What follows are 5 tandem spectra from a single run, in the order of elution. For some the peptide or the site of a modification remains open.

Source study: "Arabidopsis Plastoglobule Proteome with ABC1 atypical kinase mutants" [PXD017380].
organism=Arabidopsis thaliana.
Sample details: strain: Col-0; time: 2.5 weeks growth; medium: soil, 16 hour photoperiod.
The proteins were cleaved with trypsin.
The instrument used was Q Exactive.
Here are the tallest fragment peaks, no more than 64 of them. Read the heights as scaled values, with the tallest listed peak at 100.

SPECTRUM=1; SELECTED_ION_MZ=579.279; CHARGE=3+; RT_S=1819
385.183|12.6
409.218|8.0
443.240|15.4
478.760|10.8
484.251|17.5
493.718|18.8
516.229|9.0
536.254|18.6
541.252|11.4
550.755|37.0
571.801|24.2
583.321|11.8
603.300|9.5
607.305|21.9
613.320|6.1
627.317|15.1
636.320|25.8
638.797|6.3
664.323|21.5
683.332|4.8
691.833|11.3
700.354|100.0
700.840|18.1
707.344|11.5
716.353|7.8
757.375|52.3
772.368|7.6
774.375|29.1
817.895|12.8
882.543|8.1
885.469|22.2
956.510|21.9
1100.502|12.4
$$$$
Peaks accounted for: y3 +FSR at 409.218; y5 +GH at 603.300; y6 +P at 700.354; y7 +K[Carbamidomethyl] at 885.469; y7++ at 443.240; y8 +A at 956.510; y8++ at 478.760; y9++ +W at 571.801; y10++ +E at 636.320; y11++ +E at 700.840; y12++ +F at 774.375; y13++ +S at 817.895; y6-NH3 at 683.332; y10-H2O++ at 627.317; y11-H2O++ at 691.833
Best match: TSFEEWAK[Carbamidomethyl]PGHFSR (possible, 60%); else TSFEEWAKPGH[Carbamidomethyl]FSR (unlikely, 10%)
Precursor neutral mass: 1734.815 Da

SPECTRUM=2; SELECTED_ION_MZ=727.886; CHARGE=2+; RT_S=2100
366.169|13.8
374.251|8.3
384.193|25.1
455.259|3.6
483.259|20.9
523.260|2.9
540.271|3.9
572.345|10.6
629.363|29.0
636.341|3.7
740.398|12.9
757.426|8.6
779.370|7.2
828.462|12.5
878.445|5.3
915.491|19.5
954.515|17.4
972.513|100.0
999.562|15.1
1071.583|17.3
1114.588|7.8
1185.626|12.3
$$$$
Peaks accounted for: y6 at 572.345; y7 +G at 629.363; y8 +Q at 757.426; y9 +A at 828.462; y10 +S at 915.491; y11 +G at 972.513; y12 +V at 1071.583; y13 +N at 1185.626; b4 at 384.193; b5 +V at 483.259; y8-NH3 at 740.398; y11-H2O at 954.515
Best match: [Formyl]-LGANVGSAQGPTGLGK (probable, 85%)
Intensity explained: 80% | Precursor neutral mass: 1453.757 Da

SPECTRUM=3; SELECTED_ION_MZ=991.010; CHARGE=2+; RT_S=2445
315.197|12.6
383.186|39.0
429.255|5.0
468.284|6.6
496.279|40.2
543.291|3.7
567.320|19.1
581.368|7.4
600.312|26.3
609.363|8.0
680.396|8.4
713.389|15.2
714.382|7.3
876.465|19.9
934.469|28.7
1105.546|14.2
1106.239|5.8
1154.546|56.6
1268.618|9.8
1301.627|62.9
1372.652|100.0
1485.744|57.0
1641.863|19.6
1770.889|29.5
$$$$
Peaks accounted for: y3 +PAK at 315.197; y5 +NN at 543.291; y6 +G at 600.312; y7 +I at 713.389; y8 +Y at 876.465; y10 +YD at 1154.546; y11 +F at 1301.627; y12 +A at 1372.652; y13 +L at 1485.744; y15 +EK[Formyl] at 1770.889; y16++ +P at 934.469; b4 at 496.279; b5 +L at 609.363; b6 +A at 680.396; b9 +FYD at 1105.546; b10 +Y at 1268.618; a4 at 468.284; a5 at 581.368; int PEK[Formyl]LAF at 714.382
Best match: IPEK[Formyl]LAFYDYIGNNPAK (probable, 90%)
Intensity explained: 85% | Precursor neutral mass: 1980.005 Da

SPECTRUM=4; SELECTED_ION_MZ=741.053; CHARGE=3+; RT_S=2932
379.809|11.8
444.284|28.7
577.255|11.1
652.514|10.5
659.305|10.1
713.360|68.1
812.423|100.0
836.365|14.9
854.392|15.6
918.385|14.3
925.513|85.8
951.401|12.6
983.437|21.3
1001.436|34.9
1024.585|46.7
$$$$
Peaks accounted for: y4 at 444.284; y7 +DGD[Dehydrated] at 713.360; y8 +V at 812.423; y9 +L at 925.513; y10 +V at 1024.585; b7 at 854.392; b8 +F at 1001.436; b7-H2O at 836.365; b8-H2O at 983.437
Best match: MPTFFETFPVVLVDGD[Dehydrated]GIVR (unlikely, 20%); else MPTFFETFPVVLVD[Dehydrated]GDGIVR (unlikely, 20%)
Precursor neutral mass: 2220.137 Da

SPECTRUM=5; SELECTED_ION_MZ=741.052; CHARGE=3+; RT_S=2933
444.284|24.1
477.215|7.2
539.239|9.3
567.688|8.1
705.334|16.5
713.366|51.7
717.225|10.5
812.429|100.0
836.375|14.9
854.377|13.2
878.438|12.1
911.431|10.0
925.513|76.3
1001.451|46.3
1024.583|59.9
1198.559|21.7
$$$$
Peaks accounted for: y7 at 713.366; y8 +V at 812.429; y9 +L at 925.513; y10 +V at 1024.583; b4 at 477.215; b7 +FET at 854.377; b8 +F at 1001.451; b7-H2O at 836.375
Best match: MPTFFETFPVVLVD[Dehydrated]GDGIVR (unlikely, 20%); else MPTFFETFPVVLVDGD[Dehydrated]GIVR (unlikely, 20%)
Precursor neutral mass: 2220.134 Da